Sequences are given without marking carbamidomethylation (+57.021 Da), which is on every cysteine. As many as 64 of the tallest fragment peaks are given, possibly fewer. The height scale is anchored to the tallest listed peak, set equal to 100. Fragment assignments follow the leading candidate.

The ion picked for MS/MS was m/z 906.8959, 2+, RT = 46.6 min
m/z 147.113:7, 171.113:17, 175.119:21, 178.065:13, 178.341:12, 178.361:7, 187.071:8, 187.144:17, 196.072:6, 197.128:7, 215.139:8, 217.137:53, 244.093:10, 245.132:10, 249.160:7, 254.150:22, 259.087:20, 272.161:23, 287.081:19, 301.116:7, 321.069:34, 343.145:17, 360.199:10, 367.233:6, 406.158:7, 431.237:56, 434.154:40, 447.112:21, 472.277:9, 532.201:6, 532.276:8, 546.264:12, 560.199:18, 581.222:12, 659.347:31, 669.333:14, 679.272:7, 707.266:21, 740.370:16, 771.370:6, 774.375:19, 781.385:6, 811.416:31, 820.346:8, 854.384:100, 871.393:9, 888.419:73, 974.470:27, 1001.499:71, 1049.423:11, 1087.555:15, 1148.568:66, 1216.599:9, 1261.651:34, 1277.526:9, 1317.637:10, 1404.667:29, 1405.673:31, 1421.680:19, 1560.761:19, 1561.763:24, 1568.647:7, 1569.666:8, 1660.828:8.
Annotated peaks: no ion series assigned
Peptide: unassigned
Measured neutral mass: 1811.777 Da

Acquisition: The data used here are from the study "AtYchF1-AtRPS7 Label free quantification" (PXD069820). This one is from Arabidopsis thaliana. Sample details: material: whole seedlings; time: 11 days old. The digestion used trypsin. Recorded with HCD fragmentation (instrument: Orbitrap Fusion Lumos).